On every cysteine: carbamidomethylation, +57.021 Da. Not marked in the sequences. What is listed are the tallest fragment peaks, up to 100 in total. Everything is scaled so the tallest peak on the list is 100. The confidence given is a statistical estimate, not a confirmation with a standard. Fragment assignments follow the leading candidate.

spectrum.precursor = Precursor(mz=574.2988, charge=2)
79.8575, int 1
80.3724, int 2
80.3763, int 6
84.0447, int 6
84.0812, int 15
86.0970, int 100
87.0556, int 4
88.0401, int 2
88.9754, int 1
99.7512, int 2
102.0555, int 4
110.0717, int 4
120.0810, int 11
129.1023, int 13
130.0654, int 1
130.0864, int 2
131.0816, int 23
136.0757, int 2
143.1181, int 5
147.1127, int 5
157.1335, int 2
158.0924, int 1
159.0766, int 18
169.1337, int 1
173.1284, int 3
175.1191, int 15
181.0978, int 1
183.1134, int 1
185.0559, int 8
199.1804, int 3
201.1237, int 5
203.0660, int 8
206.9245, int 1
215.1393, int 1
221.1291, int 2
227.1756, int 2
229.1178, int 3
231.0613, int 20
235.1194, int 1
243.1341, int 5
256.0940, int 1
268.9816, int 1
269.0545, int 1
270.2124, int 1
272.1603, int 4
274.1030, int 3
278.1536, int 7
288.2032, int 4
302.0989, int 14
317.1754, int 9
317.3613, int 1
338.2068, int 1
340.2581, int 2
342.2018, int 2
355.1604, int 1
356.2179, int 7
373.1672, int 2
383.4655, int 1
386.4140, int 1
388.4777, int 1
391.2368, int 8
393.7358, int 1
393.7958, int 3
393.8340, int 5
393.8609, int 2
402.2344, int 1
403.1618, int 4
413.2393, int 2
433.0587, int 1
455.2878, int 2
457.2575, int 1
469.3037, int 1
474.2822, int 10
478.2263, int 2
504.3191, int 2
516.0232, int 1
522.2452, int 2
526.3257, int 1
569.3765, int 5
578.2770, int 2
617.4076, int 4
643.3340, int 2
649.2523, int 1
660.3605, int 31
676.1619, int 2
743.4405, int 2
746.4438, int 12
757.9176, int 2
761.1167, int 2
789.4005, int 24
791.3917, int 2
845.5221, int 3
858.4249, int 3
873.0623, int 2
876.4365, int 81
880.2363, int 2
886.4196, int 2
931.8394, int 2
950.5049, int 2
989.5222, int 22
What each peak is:
* 175.12 = y(1) +R
* 288.20 = y(2) +L
* 474.28 = y(3) +W
* 660.36 = y(4) +W
* 789.40 = y(5) +E
* 876.44 = y(6) +S
* 989.52 = y(7) +L
* 159.08 = b(2) +SA
* 272.16 = b(3) +L
* 158.09 = y(1)-NH3
* 457.26 = y(3)-NH3
* 643.33 = y(4)-NH3
* 858.42 = y(6)-H2O
* 131.08 = a(2)
* 173.13 = internal LS-CO
* 183.11 = internal LS-H2O
* 201.12 = internal LS
* 373.17 = internal WW
* 403.16 = internal SEW
* 84.04 = imm(E-H2O)
* 86.10 = imm(L/I)
* 102.06 = imm(E)
Top hit: SALSEWWLR (prob. 99%)
Error: +0.7 ppm
Protein: WD-repeat protein, putative (A0A3Q0KHR2)
Precursor neutral mass: 1146.583 Da
Order not fixed by the main ion series: S1-A2

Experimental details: Taxonomy: Schistosoma mansoni. The sample: material: esophageal fragment; time: adult, 45 days after mouse infection. Proteins were digested with trypsin.